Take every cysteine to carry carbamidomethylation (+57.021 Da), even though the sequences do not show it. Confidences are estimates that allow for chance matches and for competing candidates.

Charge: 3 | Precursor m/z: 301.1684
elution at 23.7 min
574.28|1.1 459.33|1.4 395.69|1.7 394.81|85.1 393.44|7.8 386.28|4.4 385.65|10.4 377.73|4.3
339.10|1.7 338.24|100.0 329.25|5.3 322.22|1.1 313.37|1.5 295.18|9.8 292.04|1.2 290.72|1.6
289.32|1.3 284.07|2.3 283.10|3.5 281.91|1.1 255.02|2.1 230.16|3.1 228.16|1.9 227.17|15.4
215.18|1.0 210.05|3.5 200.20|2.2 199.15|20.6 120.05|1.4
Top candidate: ILTDHFR (99%)
Modified residues: none
Monoisotopic mass: 900.4818 Da
Bonds covered: 3 of 6
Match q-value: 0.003
Protein match: Polyribonucleotide nucleotidyltransferase (pnp, P9WI57)
Species: Mycobacterium tuberculosis
Labelled peaks: a2+ = 199.15 | b2+ = 227.17 | y3++ = 230.16 | p-H2O+++ = 295.18 | y5-H2O++ = 329.25 | y5++ = 338.24 | y6-H2O++ = 385.65 | y6++ = 394.81

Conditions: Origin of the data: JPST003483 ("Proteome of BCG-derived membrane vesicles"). In terms of species, the sample is from Mycobacterium tuberculosis variant bovis BCG. The proteomes of membrane vesicles (extracellular vesicles) from Mycobacterium bovis BCG were compared between two culture conditions: static culture in Sauton's medium, used for vaccine production, and planktonic culture in Mueller-Hinton II broth. Two samples came from each condition. Conditions of this sample: strain: BCG; material: membrane vesicles; extract: SDS-PAGE in-gel tryptic digest. Proteins were subjected to digestion with trypsin. Instrument of acquisition: LTQ Orbitrap Velos Pro. Fragment m/z values are accurate only to about 0.5.